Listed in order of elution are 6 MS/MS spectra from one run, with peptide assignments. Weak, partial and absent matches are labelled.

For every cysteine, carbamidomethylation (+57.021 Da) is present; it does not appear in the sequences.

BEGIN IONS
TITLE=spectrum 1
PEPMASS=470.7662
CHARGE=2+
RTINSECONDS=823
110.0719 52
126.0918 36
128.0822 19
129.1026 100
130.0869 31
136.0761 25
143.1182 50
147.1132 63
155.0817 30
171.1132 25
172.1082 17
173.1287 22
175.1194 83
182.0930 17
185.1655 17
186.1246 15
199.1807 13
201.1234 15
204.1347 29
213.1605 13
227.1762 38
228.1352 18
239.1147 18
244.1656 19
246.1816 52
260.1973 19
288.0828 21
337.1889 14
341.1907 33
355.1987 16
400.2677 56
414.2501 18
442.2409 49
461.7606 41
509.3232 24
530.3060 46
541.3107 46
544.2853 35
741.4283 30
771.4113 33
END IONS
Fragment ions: 147.1132 (y1 +K) | 204.1347 (y2 +G) | 341.1907 (y3 +H) | 442.2409 (y4 +T) | 541.3107 (y5 +V) | 741.4283 (y7 +SL) | 129.1026 (y1-H2O) | 130.0869 (y1-NH3) | 186.1246 (y2-H2O) | 182.0930 (b2-H2O) | 172.1082 (a2) | 461.7606 (prec-H2O 2+) | 110.0719 (imm(H))
Assignment: QASLVTHGK
Reliability: confident
Other candidates: none found
Calculated monoisotopic mass: 939.5138 Da
Share of listed intensity explained: 40%
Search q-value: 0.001
Source protein: Inhibitor of nuclear factor kappa-B kinase subunit epsilon (IKBKE, Q14164)
Species: Homo sapiens
Peptide ends: one end was not made by the enzyme

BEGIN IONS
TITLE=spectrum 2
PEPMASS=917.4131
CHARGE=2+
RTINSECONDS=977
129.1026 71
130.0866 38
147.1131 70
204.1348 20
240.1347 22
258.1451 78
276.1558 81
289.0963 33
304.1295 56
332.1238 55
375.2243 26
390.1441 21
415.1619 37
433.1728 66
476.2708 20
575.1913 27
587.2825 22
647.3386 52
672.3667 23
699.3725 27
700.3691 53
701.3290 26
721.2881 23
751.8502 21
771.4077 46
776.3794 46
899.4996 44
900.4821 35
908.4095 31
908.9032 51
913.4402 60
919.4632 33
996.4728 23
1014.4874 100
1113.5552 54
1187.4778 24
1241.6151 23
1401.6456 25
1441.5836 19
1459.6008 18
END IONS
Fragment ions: nothing assigned
Assignment: none found

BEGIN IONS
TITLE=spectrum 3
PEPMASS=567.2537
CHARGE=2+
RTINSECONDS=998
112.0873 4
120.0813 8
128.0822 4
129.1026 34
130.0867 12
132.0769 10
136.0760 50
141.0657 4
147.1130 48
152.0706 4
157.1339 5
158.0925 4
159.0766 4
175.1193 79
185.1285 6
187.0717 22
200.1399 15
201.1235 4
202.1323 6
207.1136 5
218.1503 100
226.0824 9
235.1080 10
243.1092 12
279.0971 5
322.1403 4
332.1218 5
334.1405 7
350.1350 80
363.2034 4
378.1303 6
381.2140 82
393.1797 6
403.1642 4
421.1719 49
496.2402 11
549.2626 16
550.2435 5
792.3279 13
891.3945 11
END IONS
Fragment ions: 175.1193 (y1 +R) | 792.3279 (y6) | 891.3945 (y7 +V) | 243.1092 (b2 +NQ) | 158.0925 (y1-NH3) | 226.0824 (b2-NH3) | 112.0873 (imm(R-NH3))
Assignment: NQVGDENW[Oxidation]R
Reliability: unlikely
Other candidates: none found

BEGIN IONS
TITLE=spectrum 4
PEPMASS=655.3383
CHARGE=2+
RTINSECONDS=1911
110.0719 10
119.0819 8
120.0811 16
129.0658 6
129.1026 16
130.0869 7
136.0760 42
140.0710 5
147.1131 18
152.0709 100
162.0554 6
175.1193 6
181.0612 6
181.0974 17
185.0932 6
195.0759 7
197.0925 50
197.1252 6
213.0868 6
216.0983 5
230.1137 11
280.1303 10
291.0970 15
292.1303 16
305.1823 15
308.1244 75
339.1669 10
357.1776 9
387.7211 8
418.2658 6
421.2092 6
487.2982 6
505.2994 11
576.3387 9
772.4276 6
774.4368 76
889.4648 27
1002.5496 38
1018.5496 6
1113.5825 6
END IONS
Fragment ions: nothing assigned
Assignment: unknown

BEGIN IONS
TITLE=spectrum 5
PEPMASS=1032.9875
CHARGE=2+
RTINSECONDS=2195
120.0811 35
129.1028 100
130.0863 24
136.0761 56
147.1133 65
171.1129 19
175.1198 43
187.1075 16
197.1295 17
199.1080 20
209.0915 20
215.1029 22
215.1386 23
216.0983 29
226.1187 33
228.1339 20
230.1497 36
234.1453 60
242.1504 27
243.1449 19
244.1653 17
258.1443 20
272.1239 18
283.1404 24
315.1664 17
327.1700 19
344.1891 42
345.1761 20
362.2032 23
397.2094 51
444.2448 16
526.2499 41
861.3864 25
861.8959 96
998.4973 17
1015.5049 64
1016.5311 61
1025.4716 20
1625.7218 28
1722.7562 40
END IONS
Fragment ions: 147.1133 (y1 +K) | 234.1453 (y2 +S) | 397.2094 (y3 +Y) | 861.3864 (y15 2+) | 243.1449 (b2 +KN) | 344.1891 (b3 +T) | 129.1028 (y1-H2O) | 130.0863 (y1-NH3) | 226.1187 (b2-NH3) | 327.1700 (b3-NH3) | 120.0811 (imm(F)) | 136.0761 (imm(Y))
Assignment: KNTPPTMDTDGSYFLYSK
Reliability: probable
Other candidates: none found
Calculated monoisotopic mass: 2063.9510 Da
Share of listed intensity explained: 39%
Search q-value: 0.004
Peptide ends: one end was not made by the enzyme

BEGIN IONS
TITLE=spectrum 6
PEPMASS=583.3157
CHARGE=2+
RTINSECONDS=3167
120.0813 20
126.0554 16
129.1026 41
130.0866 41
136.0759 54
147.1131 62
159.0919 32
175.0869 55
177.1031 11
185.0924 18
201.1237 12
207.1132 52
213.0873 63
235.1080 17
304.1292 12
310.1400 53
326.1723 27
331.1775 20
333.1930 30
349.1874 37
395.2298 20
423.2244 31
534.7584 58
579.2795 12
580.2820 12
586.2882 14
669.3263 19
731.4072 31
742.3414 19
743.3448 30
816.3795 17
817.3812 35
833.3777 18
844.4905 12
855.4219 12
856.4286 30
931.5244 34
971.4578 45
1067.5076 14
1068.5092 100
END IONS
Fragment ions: 731.4072 (y6) | 844.4905 (y7 +L) | 931.5244 (y8 +S) | 235.1080 (b2 +SF) | 304.1292 (b3-H2O) | 207.1132 (a2) | 120.0813 (imm(F))
Assignment: SFSLSQEVLR
Reliability: likely
Other candidates: none found

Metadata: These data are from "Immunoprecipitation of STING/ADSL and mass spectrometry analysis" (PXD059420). The biological source of the sample is Homo sapiens. The study looks for proteins that interact with STING under hypoxia in a breast cancer cell line, using anti-Flag immunoprecipitation of Flag-STING followed by gel separation and LC-MS/MS. It also maps phosphorylation of purified ADSL by IKKβ in an in vitro kinase assay. Recorded for this sample: strain: BT-549; material: cells; genotype: Flag-STING expression; treatment: anti-Flag immunoprecipitation. Protease: trypsin. Measured on LTQ Orbitrap Elite (HCD).